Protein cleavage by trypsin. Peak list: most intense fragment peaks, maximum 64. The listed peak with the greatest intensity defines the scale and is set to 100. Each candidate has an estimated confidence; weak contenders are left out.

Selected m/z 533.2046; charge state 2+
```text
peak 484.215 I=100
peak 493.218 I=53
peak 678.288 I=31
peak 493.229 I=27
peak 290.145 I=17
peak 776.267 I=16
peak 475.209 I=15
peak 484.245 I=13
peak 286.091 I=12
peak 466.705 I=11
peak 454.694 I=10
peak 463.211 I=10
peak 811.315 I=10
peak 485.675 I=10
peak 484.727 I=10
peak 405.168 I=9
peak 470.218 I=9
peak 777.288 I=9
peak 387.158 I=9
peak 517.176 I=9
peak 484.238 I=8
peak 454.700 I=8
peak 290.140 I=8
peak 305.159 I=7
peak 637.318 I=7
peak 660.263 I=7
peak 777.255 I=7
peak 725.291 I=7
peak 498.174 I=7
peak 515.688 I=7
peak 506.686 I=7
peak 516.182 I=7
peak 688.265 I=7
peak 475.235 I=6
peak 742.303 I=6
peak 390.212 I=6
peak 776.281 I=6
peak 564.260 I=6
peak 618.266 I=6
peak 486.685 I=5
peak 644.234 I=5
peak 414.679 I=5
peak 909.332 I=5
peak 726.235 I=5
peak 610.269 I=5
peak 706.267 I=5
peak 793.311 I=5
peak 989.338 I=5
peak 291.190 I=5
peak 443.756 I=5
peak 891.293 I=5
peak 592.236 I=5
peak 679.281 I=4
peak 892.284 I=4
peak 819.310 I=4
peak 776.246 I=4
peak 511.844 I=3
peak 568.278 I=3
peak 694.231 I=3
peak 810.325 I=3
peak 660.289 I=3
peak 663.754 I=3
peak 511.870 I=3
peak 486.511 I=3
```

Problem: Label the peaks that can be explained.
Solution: 290.145 (y2+), 405.168 (y3+), 742.303 (y6+), 498.174 (b4+), 776.267 (b6+), 891.293 (b7+), 387.158 (y3-H2O+), 678.288 (b6-H3PO4+), 793.311 (b7-H3PO4+), 484.215 (precursor-H3PO4++)

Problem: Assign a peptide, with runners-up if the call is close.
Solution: S[Phospho]RSSYDDR
Estimated confidence: fairly confident, 85%
Alternative assignments: SRS[Phospho]SYDDR, doubtful, 5%; SRSS[Phospho]YDDR, doubtful, 5%
The doubt is over which residue is modified.